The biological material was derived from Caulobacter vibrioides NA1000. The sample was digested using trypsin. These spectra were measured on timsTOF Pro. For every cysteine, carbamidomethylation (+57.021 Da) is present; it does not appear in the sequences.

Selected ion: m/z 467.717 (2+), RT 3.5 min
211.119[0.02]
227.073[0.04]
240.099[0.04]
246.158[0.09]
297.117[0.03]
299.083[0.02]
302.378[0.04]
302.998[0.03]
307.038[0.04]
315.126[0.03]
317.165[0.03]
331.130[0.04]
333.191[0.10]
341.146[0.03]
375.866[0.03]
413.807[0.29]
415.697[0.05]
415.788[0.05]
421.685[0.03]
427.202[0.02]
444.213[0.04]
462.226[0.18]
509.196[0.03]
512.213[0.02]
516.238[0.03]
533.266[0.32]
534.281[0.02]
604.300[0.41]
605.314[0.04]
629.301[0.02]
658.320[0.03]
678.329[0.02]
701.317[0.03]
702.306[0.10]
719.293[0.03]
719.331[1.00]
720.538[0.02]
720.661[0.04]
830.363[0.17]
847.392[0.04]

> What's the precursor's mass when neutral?
Using (m/z − 1.00728) × 2, the mass is 933.419 Da.

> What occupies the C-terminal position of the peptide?
R = arginine.

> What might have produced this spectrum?
SQDAAESAR
How sure: near certain

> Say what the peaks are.
y_2 at 246.16 | b_3 at 331.13 | y_3 at 333.19 | y_4-H2O at 444.21 | y_4 at 462.23 | y_5-NH3 at 516.24 | y_5 at 533.27 | y_6 at 604.30 | y_7-H2O at 701.32 | y_7-NH3 at 702.31 | y_7 at 719.33 | y_8-NH3 at 830.36 | y_8 at 847.39

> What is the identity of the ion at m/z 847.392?
m/z 847.392 = y_8; the last 8 residues (QDAAESAR), charge 1+.